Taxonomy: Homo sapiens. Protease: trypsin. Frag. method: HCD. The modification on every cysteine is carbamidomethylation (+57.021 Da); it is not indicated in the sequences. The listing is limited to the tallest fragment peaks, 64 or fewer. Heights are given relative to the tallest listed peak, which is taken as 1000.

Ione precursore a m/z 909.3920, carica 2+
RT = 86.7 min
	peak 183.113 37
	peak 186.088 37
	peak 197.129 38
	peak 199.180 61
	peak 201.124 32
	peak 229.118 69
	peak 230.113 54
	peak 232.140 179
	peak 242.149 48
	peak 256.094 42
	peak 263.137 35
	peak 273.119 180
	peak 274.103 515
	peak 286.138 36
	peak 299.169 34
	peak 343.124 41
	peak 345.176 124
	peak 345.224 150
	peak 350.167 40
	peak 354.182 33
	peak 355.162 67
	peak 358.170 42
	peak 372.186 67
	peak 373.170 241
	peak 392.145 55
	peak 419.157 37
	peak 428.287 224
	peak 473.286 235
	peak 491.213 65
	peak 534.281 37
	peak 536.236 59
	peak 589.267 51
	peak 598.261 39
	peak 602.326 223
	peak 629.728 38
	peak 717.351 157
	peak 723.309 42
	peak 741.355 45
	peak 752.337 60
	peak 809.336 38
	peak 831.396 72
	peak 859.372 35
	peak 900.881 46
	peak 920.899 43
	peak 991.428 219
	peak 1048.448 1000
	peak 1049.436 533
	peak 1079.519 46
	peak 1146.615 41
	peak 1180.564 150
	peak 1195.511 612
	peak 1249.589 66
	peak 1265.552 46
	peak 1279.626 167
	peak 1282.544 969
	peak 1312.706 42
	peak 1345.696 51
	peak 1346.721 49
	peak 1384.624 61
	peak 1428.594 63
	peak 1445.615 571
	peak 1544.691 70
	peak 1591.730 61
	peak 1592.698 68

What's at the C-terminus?
That is arginine (R).

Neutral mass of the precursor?
Result 1816.769 Da; calc: (m/z − 1.00728) × 2.

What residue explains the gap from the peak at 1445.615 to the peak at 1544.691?
The gap amounts to 99.076; the matching residue is valine (V) at residue mass 99.068.

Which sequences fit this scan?
SGQ[+0.9840]VYSFGCNDEGALGR 0.99

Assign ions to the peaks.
[(201.124, "internal-Q[+0.9840]V-CO"), (229.118, "internal-Q[+0.9840]V"), (232.140, "y2"), (242.149, "internal-GAL"), (256.094, "b3-H2O"), (263.137, "internal-VY"), (274.103, "b3"), (286.138, "internal-GQ[+0.9840]V"), (299.169, "internal-GALG"), (345.176, "a4"), (345.224, "y3"), (355.162, "b4-H2O"), (373.170, "b4"), (473.286, "y5"), (536.236, "b5"), (598.261, "y11++"), (602.326, "y6"), (717.351, "y7"), (723.309, "y13++"), (831.396, "y8"), (900.881, "prec-NH3++"), (991.428, "y9"), (1048.448, "y10"), (1195.511, "y11"), (1282.544, "y12"), (1428.594, "y13-NH3"), (1445.615, "y13"), (1544.691, "y14")]

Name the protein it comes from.
Regulator of chromosome condensation (RCC1, P18754), residues 85 to 101.

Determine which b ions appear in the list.
b3, b4 and b5.